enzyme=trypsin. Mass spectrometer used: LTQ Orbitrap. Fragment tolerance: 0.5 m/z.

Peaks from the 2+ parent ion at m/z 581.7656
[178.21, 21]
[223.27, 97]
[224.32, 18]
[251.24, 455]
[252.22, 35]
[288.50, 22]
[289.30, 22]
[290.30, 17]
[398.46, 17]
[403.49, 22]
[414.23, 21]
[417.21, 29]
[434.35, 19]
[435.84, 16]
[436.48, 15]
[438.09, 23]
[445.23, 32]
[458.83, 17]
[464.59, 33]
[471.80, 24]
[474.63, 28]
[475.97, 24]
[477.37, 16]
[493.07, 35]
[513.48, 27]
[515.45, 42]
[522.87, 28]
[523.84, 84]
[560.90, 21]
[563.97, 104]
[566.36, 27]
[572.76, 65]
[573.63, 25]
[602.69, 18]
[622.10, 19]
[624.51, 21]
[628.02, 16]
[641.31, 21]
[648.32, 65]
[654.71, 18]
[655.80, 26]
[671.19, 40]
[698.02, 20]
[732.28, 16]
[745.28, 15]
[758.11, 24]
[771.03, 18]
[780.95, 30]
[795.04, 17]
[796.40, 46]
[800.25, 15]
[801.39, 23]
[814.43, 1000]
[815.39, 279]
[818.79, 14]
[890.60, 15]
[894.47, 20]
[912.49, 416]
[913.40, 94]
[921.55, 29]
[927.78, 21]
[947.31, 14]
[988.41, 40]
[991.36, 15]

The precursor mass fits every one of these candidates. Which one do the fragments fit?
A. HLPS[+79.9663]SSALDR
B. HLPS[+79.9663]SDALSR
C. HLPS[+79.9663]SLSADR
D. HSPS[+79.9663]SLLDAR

Option A. Ion types: b and y; matched: 12 for A, 9 for B, 10 for C and 5 for D.

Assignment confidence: 90%
Fragment assignments: 223.27 [a2], 251.24 [b2], 403.49 [y3], 417.21 [b4-H3PO4], 513.48 [y9++], 515.45 [b4], 648.32 [y6], 671.19 [b6-H2O], 814.43 [y8-H3PO4], 890.60 [b9-H3PO4], 912.49 [y8], 913.40 [y8 13C], 988.41 [b9]